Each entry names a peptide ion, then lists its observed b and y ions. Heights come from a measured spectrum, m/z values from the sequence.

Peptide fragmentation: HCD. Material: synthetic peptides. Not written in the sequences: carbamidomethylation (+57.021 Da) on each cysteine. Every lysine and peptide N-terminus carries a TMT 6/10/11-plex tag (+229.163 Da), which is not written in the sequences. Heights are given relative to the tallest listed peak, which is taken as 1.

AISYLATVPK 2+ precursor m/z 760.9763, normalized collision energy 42
301.2073/0.62 = b1
376.2757/0.28 = y1
414.2914/0.31 = b2
473.3285/1.00 = y2
501.3234/0.43 = b3
572.3969/0.06 = y3
664.3867/0.32 = b4
673.4446/0.04 = y4
744.4817/0.06 = y5
777.4708/0.30 = b5
848.5079/0.21 = b6
949.5556/0.10 = b7

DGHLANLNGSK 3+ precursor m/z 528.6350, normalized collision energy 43
270.1424/0.58 = b3²⁺
326.6844/0.34 = b4²⁺
345.1971/0.11 = b1
362.2030/0.24 = b5²⁺
376.2757/0.20 = y1
402.2186/0.27 = b2
419.2245/0.18 = b6²⁺
463.3078/0.10 = y2
475.7665/0.02 = b7²⁺
520.3292/0.31 = y3
539.2775/1.00 = b3
634.3721/0.25 = y4
652.3616/0.09 = b4
723.3987/0.05 = b5
747.4562/0.05 = y5
837.4417/0.03 = b6
861.4991/0.04 = y6

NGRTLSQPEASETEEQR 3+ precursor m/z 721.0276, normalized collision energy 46
175.1190/0.84 = y1
279.1715/0.16 = b3²⁺
303.1775/1.00 = y2
329.6953/0.09 = b4²⁺
344.2131/0.13 = b1
401.2346/0.14 = b2
429.7534/0.17 = b6²⁺
432.2201/0.23 = y3
493.7827/0.39 = b7²⁺
542.3090/0.11 = b8²⁺
557.3357/0.10 = b3
561.2627/0.14 = y4
606.8303/0.67 = b9²⁺
642.3489/0.56 = b10²⁺
662.3104/0.35 = y5
685.8649/0.22 = b11²⁺
750.3862/0.19 = b12²⁺
791.3530/0.12 = y6
858.4995/0.17 = b6
878.3850/0.31 = y7
949.4221/0.40 = y8
986.5580/0.13 = b7
1078.4647/0.14 = y9
1175.5175/0.25 = y10

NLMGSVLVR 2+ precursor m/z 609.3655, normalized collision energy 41
175.1190/1.00 = y1
274.1874/0.10 = y2
344.2131/0.53 = b1
387.2714/0.08 = y3
457.2972/0.37 = b2
486.3398/0.03 = y4
573.3719/0.04 = y5
588.3377/0.21 = b3
630.3933/0.16 = y6
645.3591/0.27 = b4
732.3912/0.69 = b5
761.4338/0.18 = y7
831.4596/0.45 = b6
874.5179/0.14 = y8
944.5436/0.19 = b7

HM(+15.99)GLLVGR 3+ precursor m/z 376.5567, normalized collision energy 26
166.1080/0.02 = y3²⁺
175.1190/0.10 = y1
184.1182/0.09 = b1²⁺
222.6501/0.05 = y4²⁺
232.1404/0.21 = y2
257.6359/0.32 = b2²⁺
286.1466/0.79 = b3²⁺
331.2088/0.70 = y3
342.6887/0.19 = b4²⁺
381.2206/0.02 = y7²⁺
399.2307/0.04 = b5²⁺
444.2929/1.00 = y4
514.2645/0.03 = b2
557.3770/0.15 = y5
571.2860/0.23 = b3
614.3984/0.28 = y6
684.3701/0.11 = b4
761.4338/0.01 = y7
797.4541/0.02 = b5

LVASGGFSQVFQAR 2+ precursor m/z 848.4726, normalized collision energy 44
175.1190/0.43 = y1
246.1561/0.10 = y2
343.2543/1.00 = b1
442.3227/0.45 = b2
513.3598/0.21 = b3
521.2831/0.11 = y4
600.3918/0.14 = b4
657.4133/0.09 = b5
714.4348/0.42 = b6
861.5032/0.16 = b7
948.5352/0.13 = b8
1076.5938/0.16 = b9
1096.5535/0.08 = y10
1183.5854/0.10 = y11
1254.6226/0.22 = y12
1353.6909/0.15 = y13

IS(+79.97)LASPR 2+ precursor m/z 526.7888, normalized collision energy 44
175.1190/1.00 = y1
272.1717/0.54 = y2
343.2543/0.37 = b1
359.2037/0.28 = y3
430.2408/0.13 = y4
543.3250/0.14 = y5

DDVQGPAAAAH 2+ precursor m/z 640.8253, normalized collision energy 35
156.0768/1.00 = y1
227.1139/0.33 = y2
298.1510/0.12 = y3
345.1971/0.04 = b1
369.1881/0.07 = y4
460.2241/0.18 = b2
537.2780/0.02 = y6
559.2925/0.11 = b3
594.2994/0.03 = y7
687.3511/0.21 = b4
744.3726/0.27 = b5
821.4265/0.01 = y9
841.4253/0.02 = b6
912.4624/0.11 = b7
983.4995/0.16 = b8
1054.5366/0.18 = b9
1125.5737/0.15 = b10

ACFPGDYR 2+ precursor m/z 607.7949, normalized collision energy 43
175.1190/0.28 = y1
301.2073/0.14 = b1
338.1823/1.00 = y2
461.2380/0.29 = b2
607.2834/0.04 = y5
608.3064/0.16 = b3
754.3519/0.01 = y6
762.3806/0.02 = b5
877.4075/0.09 = b6
914.3825/0.01 = y7